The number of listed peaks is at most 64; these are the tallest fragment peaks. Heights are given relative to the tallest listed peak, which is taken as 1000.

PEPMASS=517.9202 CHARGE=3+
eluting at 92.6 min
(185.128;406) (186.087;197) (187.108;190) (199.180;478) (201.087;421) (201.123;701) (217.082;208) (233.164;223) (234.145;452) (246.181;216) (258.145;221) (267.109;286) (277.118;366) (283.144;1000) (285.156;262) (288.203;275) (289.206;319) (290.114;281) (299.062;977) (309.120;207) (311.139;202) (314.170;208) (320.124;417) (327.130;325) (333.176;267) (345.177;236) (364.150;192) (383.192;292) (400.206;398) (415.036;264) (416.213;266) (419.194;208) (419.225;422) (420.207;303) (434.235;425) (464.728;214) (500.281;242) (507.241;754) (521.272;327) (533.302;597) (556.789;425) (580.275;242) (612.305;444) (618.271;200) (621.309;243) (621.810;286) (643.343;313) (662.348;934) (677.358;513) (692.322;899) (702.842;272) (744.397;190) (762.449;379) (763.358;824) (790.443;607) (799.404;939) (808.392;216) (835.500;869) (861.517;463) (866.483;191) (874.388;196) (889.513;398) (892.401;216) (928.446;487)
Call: FYEALEHEVSTAR (confidence 0.99)
PTMs: none | Calculated mass: 1550.7365 Da | Explained intensity: 30% | Backbone bonds with an ion: 9 of 12 | Taxon: Chlorobaculum tepidum | Observed mass: 1550.739 Da
Explained peaks: 283.144 [a2] | 799.404 [y7] | 662.348 [y6] | 533.302 [y5] | 928.446 [y8] | 612.305 [y11-18^2+] | 556.789 [y10^2+] | 434.235 [y4] | 400.206 [y7^2+] | 521.272 [y9^2+] | 621.810 [y11^2+ isotope] | 702.842 [y12^2+] | 621.309 [y11^2+] | 464.728 [y8^2+] | 314.170 [internal EAL] | 311.139 [b2] | 364.150 [internal YEA]

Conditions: Sample source (organism): Chlorobaculum tepidum TLS. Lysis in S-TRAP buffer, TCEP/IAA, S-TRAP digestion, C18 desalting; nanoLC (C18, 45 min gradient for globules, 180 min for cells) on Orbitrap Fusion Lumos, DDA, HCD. Cleavage enzyme: trypsin. Which fragmentation method? HCD.